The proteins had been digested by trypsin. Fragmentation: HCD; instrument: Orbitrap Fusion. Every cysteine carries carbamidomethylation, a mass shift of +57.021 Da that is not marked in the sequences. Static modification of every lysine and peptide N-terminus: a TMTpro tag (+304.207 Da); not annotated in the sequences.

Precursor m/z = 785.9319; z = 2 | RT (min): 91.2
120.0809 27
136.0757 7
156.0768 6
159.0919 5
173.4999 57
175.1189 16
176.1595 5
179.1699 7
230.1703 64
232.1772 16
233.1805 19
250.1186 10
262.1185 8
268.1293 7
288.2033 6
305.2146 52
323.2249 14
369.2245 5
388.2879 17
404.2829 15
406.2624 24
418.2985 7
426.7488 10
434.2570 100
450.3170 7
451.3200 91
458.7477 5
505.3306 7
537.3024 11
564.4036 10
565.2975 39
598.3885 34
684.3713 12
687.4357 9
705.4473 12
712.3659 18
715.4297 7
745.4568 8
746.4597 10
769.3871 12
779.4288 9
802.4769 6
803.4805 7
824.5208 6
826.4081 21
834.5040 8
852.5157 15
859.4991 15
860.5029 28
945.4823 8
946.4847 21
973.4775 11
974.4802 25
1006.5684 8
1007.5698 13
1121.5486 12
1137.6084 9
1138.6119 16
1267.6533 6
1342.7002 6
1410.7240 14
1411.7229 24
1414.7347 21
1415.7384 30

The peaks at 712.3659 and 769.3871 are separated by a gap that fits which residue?
Taking the difference yields 57.0212, in agreement with glycine (G), residue mass 57.0215.

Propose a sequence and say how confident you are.
EMFGGFFK 99%

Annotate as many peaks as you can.
120.0809: immonium F | 262.1185: int(FGG) | 305.2146: cleaved tag | 406.2624: a1 | 434.2570: b1 | 451.3200: y1 | 537.3024: a2 | 565.2975: b2 | 598.3885: y2 | 684.3713: a3 | 712.3659: b3 | 745.4568: y3 | 769.3871: b4 | 802.4769: y4 | 826.4081: b5 | 859.4991: y5 | 945.4823: a6 | 973.4775: b6 | 1006.5684: y6 | 1137.6084: y7

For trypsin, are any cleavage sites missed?
None present.

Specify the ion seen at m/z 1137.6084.
That peak, m/z 1137.6084, is y7: the last 7 residues (MFGGFFK), charge 1+.

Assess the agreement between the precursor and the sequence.
The calculated m/z is 785.9328, so the error is -1.2 ppm.

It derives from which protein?
Sorting nexin-5 (Snx5, B1H267), residues 181 to 188; number of other genes with the same peptide: 1.